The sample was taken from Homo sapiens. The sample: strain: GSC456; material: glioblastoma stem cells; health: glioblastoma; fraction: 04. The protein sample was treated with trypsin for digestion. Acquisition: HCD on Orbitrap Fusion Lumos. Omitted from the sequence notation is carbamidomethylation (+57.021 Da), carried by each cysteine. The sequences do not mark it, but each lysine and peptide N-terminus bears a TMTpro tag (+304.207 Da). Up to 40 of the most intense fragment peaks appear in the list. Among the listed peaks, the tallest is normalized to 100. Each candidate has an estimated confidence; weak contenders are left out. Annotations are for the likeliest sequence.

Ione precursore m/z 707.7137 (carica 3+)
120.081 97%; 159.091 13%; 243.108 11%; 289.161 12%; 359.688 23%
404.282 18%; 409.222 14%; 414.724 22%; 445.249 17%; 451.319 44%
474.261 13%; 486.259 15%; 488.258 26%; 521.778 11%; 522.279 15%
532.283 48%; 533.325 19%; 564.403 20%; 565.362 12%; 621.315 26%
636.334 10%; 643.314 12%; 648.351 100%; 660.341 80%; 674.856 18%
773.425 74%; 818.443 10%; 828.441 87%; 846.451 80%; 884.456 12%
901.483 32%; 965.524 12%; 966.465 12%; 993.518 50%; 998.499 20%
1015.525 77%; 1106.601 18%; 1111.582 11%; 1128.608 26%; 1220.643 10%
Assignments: 289.161 y2; 445.249 y4; 532.283 y5; 660.341 y6; 773.425 y7; 901.483 y8; 1015.525 y9; 1128.608 y10; 404.282 b1; 533.325 b2; 648.351 b3; 846.451 b5; 993.518 b6; 1106.601 b7; 1220.643 b8; 643.314 y6-17; 884.456 y8-17; 998.499 y9-17; 1111.582 y10-17; 828.441 b5-18; 965.524 a6; 243.108 NQ internal; 120.081 immonium F
Candidate sequences: {"VEDPTFLNQLQSGVNR": "confident"}
Formula: C86[13C]7H150N24[15N]2O30
Precursor error: +0.3 ppm
Cleavages seen: 12 of 15
Protein: Cytoplasmic dynein 1 heavy chain 1 (DYNC1H1, Q14204)
Protein positions: 236-251
Neutral mass: 2120.119 Da
Stretches of unproven order: P4-T5, G13-V14, N15-R16